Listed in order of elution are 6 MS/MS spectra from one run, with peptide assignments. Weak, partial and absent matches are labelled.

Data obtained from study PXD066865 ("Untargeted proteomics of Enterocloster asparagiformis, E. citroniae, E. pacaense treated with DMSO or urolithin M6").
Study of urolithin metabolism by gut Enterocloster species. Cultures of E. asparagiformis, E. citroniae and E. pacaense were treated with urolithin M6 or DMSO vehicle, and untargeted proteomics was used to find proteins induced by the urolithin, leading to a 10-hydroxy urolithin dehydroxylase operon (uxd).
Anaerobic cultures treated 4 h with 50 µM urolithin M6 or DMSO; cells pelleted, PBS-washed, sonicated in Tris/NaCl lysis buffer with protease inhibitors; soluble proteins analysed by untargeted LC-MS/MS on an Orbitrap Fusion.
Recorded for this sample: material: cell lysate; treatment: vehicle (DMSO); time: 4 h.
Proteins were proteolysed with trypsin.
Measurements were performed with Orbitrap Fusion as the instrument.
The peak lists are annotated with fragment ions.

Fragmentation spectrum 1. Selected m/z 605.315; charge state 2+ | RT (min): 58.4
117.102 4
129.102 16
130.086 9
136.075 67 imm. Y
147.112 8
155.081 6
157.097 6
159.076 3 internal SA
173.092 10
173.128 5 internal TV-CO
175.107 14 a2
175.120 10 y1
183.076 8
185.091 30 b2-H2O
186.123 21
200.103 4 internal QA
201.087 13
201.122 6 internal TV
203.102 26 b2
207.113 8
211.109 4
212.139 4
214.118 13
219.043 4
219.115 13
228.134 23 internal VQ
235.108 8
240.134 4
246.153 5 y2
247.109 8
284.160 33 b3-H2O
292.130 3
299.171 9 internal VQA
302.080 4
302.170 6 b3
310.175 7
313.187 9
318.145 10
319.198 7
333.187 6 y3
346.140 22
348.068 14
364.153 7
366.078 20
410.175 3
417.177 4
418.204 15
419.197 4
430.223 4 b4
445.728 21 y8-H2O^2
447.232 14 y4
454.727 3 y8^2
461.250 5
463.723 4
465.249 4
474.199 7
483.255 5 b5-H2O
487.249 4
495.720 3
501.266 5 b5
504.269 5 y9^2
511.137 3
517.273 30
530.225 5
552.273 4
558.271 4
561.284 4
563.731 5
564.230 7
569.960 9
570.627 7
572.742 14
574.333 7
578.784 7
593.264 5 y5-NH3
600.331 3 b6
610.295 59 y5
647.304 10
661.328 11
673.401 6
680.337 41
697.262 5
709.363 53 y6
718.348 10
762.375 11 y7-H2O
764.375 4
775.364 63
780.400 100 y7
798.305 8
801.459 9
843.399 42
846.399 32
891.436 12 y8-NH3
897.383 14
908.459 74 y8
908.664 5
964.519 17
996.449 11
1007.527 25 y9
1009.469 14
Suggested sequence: TTVQAVYNSAR (confidence 99%)
Molecular formula: C51H84N16O18
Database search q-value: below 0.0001
Observed mass: 1208.615 Da

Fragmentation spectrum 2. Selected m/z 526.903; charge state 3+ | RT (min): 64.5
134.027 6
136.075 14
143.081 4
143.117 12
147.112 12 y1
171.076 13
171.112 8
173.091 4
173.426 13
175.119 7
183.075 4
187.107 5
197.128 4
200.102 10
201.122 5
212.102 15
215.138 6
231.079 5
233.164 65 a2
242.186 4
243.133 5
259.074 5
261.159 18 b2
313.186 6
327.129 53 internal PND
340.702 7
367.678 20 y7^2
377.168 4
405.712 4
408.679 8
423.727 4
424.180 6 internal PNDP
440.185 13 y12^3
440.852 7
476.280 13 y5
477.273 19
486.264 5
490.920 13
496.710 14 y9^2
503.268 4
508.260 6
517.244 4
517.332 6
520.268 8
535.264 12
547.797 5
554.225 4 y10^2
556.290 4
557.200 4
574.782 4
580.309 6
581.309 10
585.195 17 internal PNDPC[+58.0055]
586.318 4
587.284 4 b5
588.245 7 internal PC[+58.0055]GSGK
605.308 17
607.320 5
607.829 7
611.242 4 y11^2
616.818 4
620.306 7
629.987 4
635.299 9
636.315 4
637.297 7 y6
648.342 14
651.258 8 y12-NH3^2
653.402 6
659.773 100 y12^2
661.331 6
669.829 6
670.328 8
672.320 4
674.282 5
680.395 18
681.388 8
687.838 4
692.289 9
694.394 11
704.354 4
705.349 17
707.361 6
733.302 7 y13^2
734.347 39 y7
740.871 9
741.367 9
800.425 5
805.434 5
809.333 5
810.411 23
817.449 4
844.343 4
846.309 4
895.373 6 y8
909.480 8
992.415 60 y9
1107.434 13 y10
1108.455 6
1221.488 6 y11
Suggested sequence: IFPNDPC[+58.0055]PC[+58.0055]GSGKK (confidence 90%)
Observed mass: 1577.687 Da

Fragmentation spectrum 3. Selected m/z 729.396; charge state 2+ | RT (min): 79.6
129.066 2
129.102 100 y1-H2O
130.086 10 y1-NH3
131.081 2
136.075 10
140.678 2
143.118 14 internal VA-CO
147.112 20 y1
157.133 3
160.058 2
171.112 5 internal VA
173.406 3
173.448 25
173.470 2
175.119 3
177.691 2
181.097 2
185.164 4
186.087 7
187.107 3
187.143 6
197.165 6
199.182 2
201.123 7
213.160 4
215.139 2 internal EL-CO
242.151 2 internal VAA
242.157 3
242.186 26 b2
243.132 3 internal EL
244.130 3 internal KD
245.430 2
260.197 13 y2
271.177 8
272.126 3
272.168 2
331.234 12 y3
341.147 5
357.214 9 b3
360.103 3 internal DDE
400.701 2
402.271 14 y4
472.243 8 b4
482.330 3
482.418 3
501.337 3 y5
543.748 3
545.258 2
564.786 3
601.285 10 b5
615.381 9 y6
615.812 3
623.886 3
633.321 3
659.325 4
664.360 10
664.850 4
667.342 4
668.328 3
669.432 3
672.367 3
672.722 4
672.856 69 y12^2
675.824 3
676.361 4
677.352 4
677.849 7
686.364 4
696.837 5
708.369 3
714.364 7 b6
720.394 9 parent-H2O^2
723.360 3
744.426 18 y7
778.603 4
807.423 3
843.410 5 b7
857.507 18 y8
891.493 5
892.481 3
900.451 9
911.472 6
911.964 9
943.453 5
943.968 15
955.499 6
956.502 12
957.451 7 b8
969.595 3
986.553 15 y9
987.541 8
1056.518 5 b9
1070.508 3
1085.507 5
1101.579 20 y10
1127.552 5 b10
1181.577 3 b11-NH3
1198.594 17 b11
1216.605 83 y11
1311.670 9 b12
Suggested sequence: IKDDELENVAALK (confidence 99%)
Molecular formula: C63H108N16O23
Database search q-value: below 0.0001
Observed mass: 1456.777 Da

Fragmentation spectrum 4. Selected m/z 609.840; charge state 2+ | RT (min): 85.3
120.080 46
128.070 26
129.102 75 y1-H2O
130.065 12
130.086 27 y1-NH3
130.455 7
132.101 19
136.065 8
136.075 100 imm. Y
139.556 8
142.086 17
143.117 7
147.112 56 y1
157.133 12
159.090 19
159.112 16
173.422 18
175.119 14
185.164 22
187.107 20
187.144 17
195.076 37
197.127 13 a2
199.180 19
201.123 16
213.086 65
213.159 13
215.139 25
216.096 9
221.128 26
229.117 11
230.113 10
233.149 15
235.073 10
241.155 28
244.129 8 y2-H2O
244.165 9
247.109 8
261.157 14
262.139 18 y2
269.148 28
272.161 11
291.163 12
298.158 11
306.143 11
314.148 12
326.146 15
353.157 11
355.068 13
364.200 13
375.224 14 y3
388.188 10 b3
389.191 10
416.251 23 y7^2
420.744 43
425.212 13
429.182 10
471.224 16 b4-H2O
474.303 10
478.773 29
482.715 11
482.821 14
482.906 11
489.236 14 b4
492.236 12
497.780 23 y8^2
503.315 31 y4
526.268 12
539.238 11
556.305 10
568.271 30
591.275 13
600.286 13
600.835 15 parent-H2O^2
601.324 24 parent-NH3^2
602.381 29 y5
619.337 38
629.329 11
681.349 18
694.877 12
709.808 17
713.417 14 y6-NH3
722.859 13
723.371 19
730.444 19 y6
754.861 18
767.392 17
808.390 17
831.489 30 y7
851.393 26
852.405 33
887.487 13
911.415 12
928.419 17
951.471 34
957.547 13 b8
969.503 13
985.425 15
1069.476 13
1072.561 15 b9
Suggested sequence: [Gln->pyro-Glu]-QLYTQVKIDK (confidence 99%)
Molecular formula: C56H91N13O17
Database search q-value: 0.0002
Observed mass: 1217.665 Da

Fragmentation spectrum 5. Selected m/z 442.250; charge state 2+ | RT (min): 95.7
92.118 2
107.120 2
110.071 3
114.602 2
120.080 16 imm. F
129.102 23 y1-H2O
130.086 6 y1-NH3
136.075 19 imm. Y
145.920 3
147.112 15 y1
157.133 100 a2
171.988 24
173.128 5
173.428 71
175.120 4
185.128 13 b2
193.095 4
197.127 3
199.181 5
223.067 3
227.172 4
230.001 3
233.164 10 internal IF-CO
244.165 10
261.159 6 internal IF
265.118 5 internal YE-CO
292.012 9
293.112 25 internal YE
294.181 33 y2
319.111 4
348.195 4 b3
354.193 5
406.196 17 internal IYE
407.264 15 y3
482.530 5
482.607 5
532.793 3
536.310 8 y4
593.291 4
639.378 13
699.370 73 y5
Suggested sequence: AIYEIFK (confidence 99%)
Molecular formula: C44H66N8O11
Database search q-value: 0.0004
Observed mass: 882.485 Da

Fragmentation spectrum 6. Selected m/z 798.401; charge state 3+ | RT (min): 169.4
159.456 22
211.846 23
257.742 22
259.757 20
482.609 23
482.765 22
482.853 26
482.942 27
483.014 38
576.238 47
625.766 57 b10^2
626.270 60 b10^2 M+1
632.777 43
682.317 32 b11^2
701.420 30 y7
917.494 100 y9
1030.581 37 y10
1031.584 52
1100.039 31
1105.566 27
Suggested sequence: VPDDEEHLWEILSEALVEAAK (confidence 60%)
Observed mass: 2392.181 Da